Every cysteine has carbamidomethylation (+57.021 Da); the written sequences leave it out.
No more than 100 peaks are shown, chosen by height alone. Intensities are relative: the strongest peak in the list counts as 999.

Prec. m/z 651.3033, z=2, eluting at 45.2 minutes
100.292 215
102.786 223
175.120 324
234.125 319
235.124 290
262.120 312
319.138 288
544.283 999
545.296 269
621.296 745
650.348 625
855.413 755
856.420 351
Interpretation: NFGQPHPEGYR
Reliability: 0.99
Modified residues: none | Calculated monoisotopic mass: 1300.5949 Da | Source protein: Acetyl-coenzyme A carboxylase carboxyl transferase subunit alpha (accA, Q04M48) | Organism: Streptococcus pneumoniae
Peaks accounted for:
175.120,y1
621.296,y5
855.413,y7
262.120,b2
319.138,b3
234.125,a2
856.420,y7 M+1

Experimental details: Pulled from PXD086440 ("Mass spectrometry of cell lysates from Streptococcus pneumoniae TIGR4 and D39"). The study covers Streptococcus pneumoniae TIGR4 and Streptococcus pneumoniae D39. The proteins had been digested by trypsin. Instrument | Q Exactive HF.